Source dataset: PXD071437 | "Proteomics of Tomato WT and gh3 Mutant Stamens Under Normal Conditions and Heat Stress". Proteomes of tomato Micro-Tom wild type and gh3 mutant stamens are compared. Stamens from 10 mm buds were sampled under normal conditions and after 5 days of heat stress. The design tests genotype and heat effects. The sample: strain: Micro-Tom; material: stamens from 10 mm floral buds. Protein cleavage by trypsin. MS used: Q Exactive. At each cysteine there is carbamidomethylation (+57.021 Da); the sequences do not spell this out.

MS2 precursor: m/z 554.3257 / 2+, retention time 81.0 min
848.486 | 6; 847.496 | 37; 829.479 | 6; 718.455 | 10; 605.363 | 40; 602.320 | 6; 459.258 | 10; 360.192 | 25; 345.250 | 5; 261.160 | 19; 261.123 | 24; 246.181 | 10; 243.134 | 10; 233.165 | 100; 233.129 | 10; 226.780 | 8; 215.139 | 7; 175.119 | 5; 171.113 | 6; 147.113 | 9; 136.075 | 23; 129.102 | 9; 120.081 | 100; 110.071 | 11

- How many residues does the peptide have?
  Length: 9 residues.

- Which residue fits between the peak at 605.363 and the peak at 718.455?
  Here the gap is 113.092, a match for leucine or isoleucine (L/I) with its residue mass of 113.084.

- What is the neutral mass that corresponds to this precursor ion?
  Evaluating 2 × (m/z − 1.00728) gives 1106.637 Da.

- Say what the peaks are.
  [(147.113, "y1 +K"), (246.181, "y2 +V"), (345.250, "y3 +V"), (605.363, "y5 +PY"), (718.455, "y6 +L"), (847.496, "y7 +E"), (261.160, "b2 +FI"), (129.102, "y1-H2O"), (829.479, "y7-H2O"), (233.165, "a2"), (215.139, "int. IE-CO"), (233.129, "int. PY-CO"), (243.134, "int. IE"), (261.123, "int. PY"), (360.192, "int. PYV"), (459.258, "int. PYVV"), (120.081, "imm(F)"), (136.075, "imm(Y)")]

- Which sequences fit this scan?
  FIELPYVVK
Est. probability: 99%

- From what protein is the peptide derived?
  Glycoprotease 2 (GCP2, A0A3Q7F108), residues 195 to 203.

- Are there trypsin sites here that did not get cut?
  There are none.

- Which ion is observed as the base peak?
  m/z 120.081 is assigned as imm(F), that is, the immonium ion of phenylalanine.